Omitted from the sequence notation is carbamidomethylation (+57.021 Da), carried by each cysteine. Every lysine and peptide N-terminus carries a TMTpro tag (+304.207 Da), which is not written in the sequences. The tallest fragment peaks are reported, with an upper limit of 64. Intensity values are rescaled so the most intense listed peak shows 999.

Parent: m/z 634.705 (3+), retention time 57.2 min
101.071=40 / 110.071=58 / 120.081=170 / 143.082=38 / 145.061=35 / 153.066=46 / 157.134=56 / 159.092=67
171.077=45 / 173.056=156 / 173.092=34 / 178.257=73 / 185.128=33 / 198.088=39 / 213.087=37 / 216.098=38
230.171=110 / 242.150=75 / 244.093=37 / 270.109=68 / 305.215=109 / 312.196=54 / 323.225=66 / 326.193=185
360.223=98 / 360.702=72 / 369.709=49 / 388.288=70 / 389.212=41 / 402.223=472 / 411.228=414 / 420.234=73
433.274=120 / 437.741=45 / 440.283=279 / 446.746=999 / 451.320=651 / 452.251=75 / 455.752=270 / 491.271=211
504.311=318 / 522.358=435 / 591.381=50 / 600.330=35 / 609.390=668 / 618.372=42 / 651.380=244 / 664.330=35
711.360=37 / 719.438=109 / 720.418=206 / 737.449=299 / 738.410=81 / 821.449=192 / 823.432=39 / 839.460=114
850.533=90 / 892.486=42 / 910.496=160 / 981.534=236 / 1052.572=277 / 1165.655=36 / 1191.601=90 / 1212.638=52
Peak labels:
451.320: y1 +K
522.358: y2 +A
609.390: y3 +S
737.449: y4 +Q
850.533: y5 +L
433.274: b1 +Q
504.311: b2 +A
651.380: b3 +F
738.410: b4 +S
839.460: b5 +T
910.496: b6 +A
981.534: b7 +A
1052.572: b8 +A
1165.655: b9 +L
591.381: y3-H2O
719.438: y4-H2O
720.418: y4-NH3
360.223: y4-H2O²⁺
821.449: b5-H2O
892.486: b6-H2O
143.082: internal AA
157.134: internal AL-CO
173.092: internal TA
185.128: internal AL
198.088: internal QS-H2O
216.098: internal QS
242.150: internal LQ
101.071: immonium Q
120.081: immonium F
305.215: cleaved tag
Best candidate: QAFSTAAALQSAK, 99%
PTMs: only the fixed ones
Theoretical neutral mass: 1901.0868 Da
Matched intensity: 53%
Backbone bonds with an ion: 12 of 12
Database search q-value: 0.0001
Protein match: TBC1 domain family member 4 (Tbc1d4, Q8BYJ6)
Location: 442-454
Protein's organism: Mus musculus
Measured neutral mass: 1901.093 Da

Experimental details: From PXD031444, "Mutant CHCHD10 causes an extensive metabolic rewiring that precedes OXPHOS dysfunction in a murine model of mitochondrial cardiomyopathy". The sample under study is from Mus musculus. Sample conditions: material: heart. The enzyme used for digestion was trypsin. Measured on Orbitrap Fusion Lumos (HCD).